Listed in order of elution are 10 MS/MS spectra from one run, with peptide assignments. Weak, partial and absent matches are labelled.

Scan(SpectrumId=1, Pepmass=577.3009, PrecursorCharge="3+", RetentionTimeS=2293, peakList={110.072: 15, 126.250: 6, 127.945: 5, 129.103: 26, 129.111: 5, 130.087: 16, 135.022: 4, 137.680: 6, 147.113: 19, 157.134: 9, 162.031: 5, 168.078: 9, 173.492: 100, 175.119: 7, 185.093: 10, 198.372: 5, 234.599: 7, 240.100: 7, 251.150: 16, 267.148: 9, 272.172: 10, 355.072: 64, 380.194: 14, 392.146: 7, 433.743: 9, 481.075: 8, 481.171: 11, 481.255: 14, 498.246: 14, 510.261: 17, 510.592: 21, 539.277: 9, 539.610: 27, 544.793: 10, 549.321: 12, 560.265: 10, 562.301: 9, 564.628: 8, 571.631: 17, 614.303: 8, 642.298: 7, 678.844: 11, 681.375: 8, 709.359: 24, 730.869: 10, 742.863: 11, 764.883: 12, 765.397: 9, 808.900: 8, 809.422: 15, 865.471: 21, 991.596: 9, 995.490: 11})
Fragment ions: 147.113 y1 | 995.490 y8 | 498.246 y8++ | 709.359 y11++ | 808.900 y13++ | 539.610 y13+++ | 549.321 b5 | 481.255 b8++ | 614.303 b10++ | 678.844 b11++ | 742.863 b12++ | 129.103 y1-H2O | 130.087 y1-NH3 | 764.883 y12-NH3++ | 157.134 a2 | 571.631 precursor-NH3+++ | 110.072 imm H
First choice: LAQHVK[+58.0055]PEEHEQVK
P(correct): 0.75
Competing matches: anything else (0.25)
Observed mass: 1728.881 Da

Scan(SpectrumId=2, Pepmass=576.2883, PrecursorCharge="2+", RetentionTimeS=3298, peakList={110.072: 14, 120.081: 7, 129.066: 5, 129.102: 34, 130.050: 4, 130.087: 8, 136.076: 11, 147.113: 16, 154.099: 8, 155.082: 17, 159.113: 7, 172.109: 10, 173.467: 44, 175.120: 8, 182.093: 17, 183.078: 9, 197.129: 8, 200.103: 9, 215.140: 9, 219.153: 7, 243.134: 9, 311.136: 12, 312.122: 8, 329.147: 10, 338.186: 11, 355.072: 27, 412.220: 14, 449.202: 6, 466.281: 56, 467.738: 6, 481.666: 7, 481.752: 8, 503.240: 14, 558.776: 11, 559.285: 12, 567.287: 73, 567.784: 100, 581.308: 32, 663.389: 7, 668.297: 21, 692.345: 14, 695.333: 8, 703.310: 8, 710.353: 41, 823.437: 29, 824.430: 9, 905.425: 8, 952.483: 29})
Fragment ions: 147.113 y1 | 466.281 y3 | 581.308 y4 | 710.353 y5 | 823.437 y6 | 412.220 y6++ | 952.483 y7 | 200.103 b2 | 329.147 b3 | 503.240 b8++ | 129.102 y1-H2O | 130.087 y1-NH3 | 692.345 y5-H2O | 467.738 y7-H2O++ | 182.093 b2-H2O | 183.078 b2-NH3 | 311.136 b3-H2O | 312.122 b3-NH3 | 668.297 b6-H2O | 172.109 a2 | 567.287 precursor-H2O++ | 567.784 precursor-NH3++ | 215.140 internal EL-CO | 243.134 internal EL | 136.076 imm Y
First choice: QAELEDYRK
P(correct): 0.99
Competing matches: n/a
Calculated mass: 1150.5619 Da | Precursor error: +0.2 ppm | Protein: Ankycorbin (RAI14, Q9P0K7) | Observed mass: 1150.562 Da

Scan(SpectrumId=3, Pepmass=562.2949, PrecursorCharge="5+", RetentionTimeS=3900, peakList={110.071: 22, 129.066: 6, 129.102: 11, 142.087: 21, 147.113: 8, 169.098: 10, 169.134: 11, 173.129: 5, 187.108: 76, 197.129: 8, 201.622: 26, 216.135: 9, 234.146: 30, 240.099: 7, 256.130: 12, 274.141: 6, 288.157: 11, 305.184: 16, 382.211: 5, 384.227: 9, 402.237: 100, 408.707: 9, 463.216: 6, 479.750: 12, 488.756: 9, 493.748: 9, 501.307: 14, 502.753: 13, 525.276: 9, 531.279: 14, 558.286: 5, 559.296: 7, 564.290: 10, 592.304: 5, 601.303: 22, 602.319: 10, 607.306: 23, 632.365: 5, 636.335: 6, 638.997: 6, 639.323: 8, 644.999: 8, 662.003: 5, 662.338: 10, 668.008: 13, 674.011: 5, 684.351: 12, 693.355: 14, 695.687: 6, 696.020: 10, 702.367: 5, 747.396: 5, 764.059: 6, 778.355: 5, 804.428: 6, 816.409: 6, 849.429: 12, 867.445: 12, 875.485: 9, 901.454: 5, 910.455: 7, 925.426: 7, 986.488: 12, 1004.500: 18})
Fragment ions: 147.113 y1 | 234.146 y2 | 305.184 y3 | 402.237 y4 | 201.622 y4++ | 501.307 y5 | 875.485 y8 | 804.428 y15++ | 867.445 b7 | 1004.500 b8 | 502.753 b8++ | 636.335 b11++ | 693.355 b12++ | 564.290 b15+++ | 910.455 b16++ | 607.306 b16+++ | 644.999 b17+++ | 674.011 b18+++ | 129.102 y1-H2O | 216.135 y2-H2O | 288.157 y3-NH3 | 384.227 y4-H2O | 240.099 b2-H2O | 849.429 b7-H2O | 986.488 b8-H2O | 493.748 b8-H2O++ | 592.304 b10-NH3++ | 684.351 b12-H2O++ | 901.454 b16-H2O++ | 169.098 internal PA | 169.134 internal PV-CO | 197.129 internal PV | 256.130 internal PAS | 382.211 internal PVAN | 110.071 imm H
First choice: EQDQRPLHPVANPHAEISTK[+58.0055]VPASK
P(correct): 0.70
Competing matches: anything else (0.30)
Observed mass: 2806.438 Da

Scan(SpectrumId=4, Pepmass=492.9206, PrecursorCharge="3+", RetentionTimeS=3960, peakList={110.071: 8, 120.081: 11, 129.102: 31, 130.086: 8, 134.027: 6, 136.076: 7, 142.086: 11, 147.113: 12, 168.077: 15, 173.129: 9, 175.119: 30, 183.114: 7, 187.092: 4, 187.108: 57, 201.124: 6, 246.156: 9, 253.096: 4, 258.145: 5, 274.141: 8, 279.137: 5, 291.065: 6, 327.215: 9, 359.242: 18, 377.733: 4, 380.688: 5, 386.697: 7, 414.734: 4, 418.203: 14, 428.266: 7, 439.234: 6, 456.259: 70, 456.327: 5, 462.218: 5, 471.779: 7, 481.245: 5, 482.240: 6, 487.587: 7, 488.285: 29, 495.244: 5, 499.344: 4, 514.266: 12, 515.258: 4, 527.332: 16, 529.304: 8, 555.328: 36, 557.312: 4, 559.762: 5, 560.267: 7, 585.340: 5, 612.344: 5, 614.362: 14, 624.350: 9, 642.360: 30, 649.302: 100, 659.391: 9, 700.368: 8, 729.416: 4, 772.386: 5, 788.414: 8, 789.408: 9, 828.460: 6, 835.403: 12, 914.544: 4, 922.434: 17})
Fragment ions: 175.119 y1 | 246.156 y2 | 359.242 y3 | 488.285 y4 | 649.302 y5 | 835.403 y6 | 418.203 y6++ | 922.434 y7 | 327.215 b3 | 456.259 b4 | 555.328 b5 | 642.360 b6 | 828.460 b7 | 414.734 b7++ | 495.244 b8++ | 559.762 b9++ | 439.234 b4-NH3 | 624.350 b6-H2O | 428.266 a4 | 527.332 a5 | 614.362 a6 | 187.108 internal VS | 274.141 internal SK[+58.0055] | 291.065 internal C[+58.0055]E | 560.267 b9++ 13C
First choice: RGLEVSK[+58.0055]C[+58.0055]EIAR
P(correct): 0.75
Competing matches: anything else (0.25)
Observed mass: 1475.740 Da

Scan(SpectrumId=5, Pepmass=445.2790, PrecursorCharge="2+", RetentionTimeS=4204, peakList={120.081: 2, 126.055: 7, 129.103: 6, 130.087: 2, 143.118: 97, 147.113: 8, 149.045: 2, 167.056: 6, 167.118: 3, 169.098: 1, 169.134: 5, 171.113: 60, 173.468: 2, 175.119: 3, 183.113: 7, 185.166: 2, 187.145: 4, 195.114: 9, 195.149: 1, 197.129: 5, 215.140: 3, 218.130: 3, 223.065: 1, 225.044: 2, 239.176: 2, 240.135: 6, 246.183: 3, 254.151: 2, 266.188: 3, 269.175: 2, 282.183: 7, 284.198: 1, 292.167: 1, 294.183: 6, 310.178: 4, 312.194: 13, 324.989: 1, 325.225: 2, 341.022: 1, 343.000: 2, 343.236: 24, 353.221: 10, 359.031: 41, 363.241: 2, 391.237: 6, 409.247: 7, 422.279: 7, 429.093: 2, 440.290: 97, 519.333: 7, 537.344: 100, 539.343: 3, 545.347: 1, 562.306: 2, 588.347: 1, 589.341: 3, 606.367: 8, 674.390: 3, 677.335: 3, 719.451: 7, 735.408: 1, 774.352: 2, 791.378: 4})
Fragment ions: no assignments
First choice: none found
Observed mass: 888.543 Da

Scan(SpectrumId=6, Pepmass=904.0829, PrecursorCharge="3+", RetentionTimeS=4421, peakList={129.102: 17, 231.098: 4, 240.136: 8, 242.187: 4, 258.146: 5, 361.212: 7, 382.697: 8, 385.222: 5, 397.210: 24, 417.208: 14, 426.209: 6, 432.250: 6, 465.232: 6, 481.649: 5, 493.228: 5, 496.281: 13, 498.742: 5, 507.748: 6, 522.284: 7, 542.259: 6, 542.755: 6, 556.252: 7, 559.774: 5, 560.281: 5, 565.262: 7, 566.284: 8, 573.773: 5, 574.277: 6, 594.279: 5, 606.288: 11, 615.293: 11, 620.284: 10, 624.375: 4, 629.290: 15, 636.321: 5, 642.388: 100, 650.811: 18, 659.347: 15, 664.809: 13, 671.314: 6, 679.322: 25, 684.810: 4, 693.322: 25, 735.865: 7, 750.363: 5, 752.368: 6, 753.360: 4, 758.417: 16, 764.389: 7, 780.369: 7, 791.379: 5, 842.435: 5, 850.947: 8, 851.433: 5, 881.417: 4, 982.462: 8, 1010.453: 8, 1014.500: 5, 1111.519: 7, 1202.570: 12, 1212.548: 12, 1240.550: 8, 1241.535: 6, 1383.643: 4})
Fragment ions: 465.232 y5 | 566.284 y6 | 752.368 y7 | 881.417 y8 | 982.462 y9 | 1111.519 y10 | 556.252 y10++ | 1212.548 y11 | 791.379 y15++ | 385.222 b3 | 522.284 b4 | 636.321 b5 | 764.389 b6 | 382.697 b6++ | 851.433 b7 | 426.209 b7++ | 1014.500 b8 | 507.748 b8++ | 565.262 b9++ | 629.290 b10++ | 664.809 b11++ | 693.322 b12++ | 129.102 y1-H2O | 417.208 b7-H2O++ | 498.742 b8-H2O++ | 1240.550 b10-NH3 | 620.284 b10-H2O++ | 684.810 b12-NH3++
First choice: RVEHNQSYS[+27.9949]QAGITETEWTSGSSK
P(correct): 0.65
Competing matches: RVEHNQSYSQAGIT[+27.9949]ETEWTSGSSK (0.10); RVEHNQSYSQAGITET[+27.9949]EWTSGSSK (0.05); anything else (0.20)
Observed mass: 2709.227 Da

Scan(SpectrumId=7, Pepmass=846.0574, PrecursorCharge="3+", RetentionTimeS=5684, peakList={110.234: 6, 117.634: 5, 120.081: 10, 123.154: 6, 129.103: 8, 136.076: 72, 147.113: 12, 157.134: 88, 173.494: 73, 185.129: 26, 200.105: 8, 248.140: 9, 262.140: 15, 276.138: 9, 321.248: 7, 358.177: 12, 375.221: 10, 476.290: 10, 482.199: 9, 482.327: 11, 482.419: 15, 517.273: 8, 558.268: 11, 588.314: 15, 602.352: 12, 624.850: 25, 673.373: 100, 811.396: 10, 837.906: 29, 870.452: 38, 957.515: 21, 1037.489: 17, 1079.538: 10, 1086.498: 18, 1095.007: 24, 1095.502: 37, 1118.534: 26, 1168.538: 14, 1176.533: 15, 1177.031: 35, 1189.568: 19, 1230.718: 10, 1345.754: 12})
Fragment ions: 147.113 y1 | 262.140 y2 | 375.221 y3 | 602.352 y5 | 1079.538 y9 | 1037.489 y18++ | 1095.007 y19++ | 1176.533 y20++ | 185.129 b2 | 1086.498 b10 | 129.103 y1-H2O | 157.134 a2 | 136.076 imm Y | 1095.502 y19++ 13C | 1177.031 y20++ 13C
First choice: AIYN[+0.9840]SGQDHVQNEENYAQVLDK
P(correct): 0.85
Competing matches: anything else (0.15)
Calculated mass: 2535.1514 Da | Precursor error: -0.4 ppm | Protein: Arf-GAP with SH3 domain, ANK repeat and PH domain-containing protein 1 (ASAP1, Q9ULH1) | Observed mass: 2535.150 Da

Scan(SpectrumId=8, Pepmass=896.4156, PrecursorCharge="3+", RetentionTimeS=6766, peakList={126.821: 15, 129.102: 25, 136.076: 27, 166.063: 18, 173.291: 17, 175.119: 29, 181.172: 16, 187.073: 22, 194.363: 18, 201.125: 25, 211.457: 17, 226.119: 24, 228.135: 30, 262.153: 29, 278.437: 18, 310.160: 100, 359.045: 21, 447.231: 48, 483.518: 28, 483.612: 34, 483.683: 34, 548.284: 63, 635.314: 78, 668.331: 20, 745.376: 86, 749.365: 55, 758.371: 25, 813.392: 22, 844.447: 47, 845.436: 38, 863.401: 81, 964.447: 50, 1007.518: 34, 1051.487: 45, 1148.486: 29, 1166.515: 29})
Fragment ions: 175.119 y1 | 262.153 y2 | 447.231 y4 | 548.284 y5 | 635.314 y6 | 749.365 y7 | 863.401 y8 | 964.447 y9 | 1051.487 y10 | 745.376 b5 | 844.447 b6 | 1007.518 b7 | 1148.486 y11-NH3 | 226.119 b3-H2O | 187.073 internal GE | 201.125 internal SL | 136.076 imm Y
First choice: VSGFK[+226.0776]VYSLGEENSTNNSTGQSR
P(correct): 0.90
Competing matches: n/a
Calculated mass: 2686.2293 Da | Precursor error: -1.6 ppm | Protein: Vang-like protein 2 (VANGL2, Q9ULK5) | Observed mass: 2686.225 Da

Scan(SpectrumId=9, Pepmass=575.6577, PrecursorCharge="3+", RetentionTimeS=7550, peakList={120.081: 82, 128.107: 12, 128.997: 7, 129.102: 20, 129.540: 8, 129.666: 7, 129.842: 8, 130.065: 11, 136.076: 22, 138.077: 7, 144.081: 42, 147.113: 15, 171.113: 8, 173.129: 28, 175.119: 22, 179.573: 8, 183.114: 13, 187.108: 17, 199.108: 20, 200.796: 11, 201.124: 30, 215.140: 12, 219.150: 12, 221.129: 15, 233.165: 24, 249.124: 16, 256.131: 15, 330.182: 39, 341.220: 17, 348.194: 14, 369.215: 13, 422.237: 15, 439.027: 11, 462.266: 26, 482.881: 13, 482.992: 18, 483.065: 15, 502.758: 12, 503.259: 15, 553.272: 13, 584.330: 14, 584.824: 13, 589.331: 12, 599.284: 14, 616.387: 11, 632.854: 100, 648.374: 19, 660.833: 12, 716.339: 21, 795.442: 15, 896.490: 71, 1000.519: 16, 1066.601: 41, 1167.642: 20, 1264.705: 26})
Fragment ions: 175.119 y1 | 462.266 y4 | 648.374 y5 | 795.442 y6 | 896.490 y7 | 1066.601 y9 | 1167.642 y10 | 584.330 y10++ | 1264.705 y11 | 632.854 y11++ | 201.124 b2 | 348.194 b3 | 183.114 b2-H2O | 330.182 b3-H2O | 173.129 a2 | 171.113 internal GI | 187.108 internal SV | 199.108 internal PT | 215.140 internal IT | 221.129 internal TF-CO | 249.124 internal TF | 256.131 internal PTG | 369.215 internal LPTG | 120.081 imm F
First choice: VTFLPTGITFK[+58.0055]SVTR
P(correct): 0.75
Competing matches: anything else (0.25)
Observed mass: 1723.951 Da

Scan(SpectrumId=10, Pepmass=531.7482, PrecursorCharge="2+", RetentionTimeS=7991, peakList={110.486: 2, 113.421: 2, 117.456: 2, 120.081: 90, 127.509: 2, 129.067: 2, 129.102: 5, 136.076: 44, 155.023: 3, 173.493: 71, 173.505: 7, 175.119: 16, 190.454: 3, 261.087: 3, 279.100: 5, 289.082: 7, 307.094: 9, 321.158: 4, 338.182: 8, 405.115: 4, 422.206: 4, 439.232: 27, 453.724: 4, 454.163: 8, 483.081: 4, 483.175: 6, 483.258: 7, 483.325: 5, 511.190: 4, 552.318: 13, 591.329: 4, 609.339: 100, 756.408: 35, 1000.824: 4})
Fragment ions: 175.119 y1 | 338.182 y2 | 439.232 y3 | 552.318 y4 | 609.339 y5 | 756.408 y6 | 307.094 b2 | 454.163 b3 | 511.190 b4 | 321.158 y2-NH3 | 422.206 y3-NH3 | 591.329 y5-H2O | 289.082 b2-H2O | 279.100 a2 | 120.081 imm F | 136.076 imm Y
First choice: [+27.9949]-DYFGLTYR
P(correct): 0.90
Competing matches: n/a
Calculated mass: 1061.4818 Da | Precursor error: +0.0 ppm | Protein: Band 4.1-like protein 3 (EPB41L3, Q9Y2J2) | Observed mass: 1061.482 Da

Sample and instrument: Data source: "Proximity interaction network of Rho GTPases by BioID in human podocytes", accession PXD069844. Material from Homo sapiens was analysed. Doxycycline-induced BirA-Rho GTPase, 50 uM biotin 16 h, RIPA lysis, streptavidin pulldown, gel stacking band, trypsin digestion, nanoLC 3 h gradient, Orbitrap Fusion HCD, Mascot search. Recorded for this sample: material: immortalized podocytes, streptavidin pulldown; treatment: BioID bait Rac1; genotype: wild type. Peptides were produced with trypsin as the protease. Instrument = Orbitrap Fusion.